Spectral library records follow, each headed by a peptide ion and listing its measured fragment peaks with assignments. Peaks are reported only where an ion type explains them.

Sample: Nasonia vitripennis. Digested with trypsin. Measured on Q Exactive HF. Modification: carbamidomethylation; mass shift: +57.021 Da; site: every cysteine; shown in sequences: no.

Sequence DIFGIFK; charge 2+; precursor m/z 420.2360
201.123:1000 "a2"
86.097:293 "imm L/I"
294.180:218 "y2"
611.353:197 "y5"
120.081:190 "imm F"
464.285:110 "y4"
229.118:95 "b2"
318.181:93 "int(IFG)"
147.112:75 "y1"
129.102:68 "y1-H2O"
84.081:38 "imm K-NH3"
276.170:32 "y2-H2O"
407.265:24 "y3"
130.086:24 "y1-NH3"
205.097:23 "int(FG)"
88.039:22 "a1"
Confidence in the match: secure, 99%

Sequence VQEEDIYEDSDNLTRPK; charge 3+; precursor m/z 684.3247
228.134:1000 "b2"
1337.629:937 "y11"
912.918:920 "y15^2 M+1"
669.320:737 "y11^2"
912.418:735 "y15^2"
1174.569:681 "y10"
1045.524:658 "y9"
244.165:655 "y2"
930.504:548 "y8"
967.932:523 "y16-NH3^2"
211.108:479 "b2-NH3"
728.441:452 "y6"
147.113:429 "y1"
501.314:407 "y4"
374.118:403 "int(EED)"
356.108:397 "int(EED-H2O)"
783.373:355 "y13^2"
847.898:344 "y14^2"
200.139:299 "a2"
903.413:297 "y15-H2O^2"
265.117:249 "int(YE-CO)"
726.361:241 "y12^2 M+1"
725.862:240 "y12^2"
400.266:232 "y3"
843.467:232 "y7"
293.113:222 "int(YE)"
245.076:173 "int(ED)"
Confidence in the match: secure, 99%

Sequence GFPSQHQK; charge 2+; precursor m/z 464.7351
362.690:1000 "y6^2"
177.102:725 "a2"
724.373:332 "y6"
70.066:249 "imm P"
129.103:242 "y1-H2O"
120.081:192 "imm F"
84.081:164 "imm K-NH3"
627.323:137 "y5"
205.097:93 "b2"
412.230:80 "y3"
354.180:74 "y6-NH3^2"
147.112:66 "y1"
353.683:44 "y6-H2O^2"
185.092:40 "int(PS)"
130.086:39 "y1-NH3"
258.145:36 "y2-NH3"
110.072:31 "imm H"
450.212:28 "int(PSQH)"
84.045:27 "imm Q-NH3"
266.124:24 "int(QH)"
Confidence in the match: secure, 98%